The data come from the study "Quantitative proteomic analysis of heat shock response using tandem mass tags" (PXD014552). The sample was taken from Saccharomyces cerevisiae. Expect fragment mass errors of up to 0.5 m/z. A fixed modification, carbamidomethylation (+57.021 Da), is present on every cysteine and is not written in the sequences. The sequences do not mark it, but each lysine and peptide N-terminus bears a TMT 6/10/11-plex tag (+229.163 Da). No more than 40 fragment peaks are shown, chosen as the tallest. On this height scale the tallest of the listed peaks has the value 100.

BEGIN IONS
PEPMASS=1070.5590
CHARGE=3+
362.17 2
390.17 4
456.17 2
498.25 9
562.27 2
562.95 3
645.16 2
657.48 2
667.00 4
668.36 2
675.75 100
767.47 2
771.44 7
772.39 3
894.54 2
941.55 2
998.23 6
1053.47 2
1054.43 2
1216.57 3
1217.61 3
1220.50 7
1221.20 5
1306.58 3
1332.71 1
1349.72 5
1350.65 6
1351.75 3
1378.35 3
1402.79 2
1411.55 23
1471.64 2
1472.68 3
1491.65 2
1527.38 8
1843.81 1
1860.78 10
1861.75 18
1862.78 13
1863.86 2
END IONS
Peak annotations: no ion series assigned
Leading candidate: unassigned
Measured neutral mass: 3208.655 Da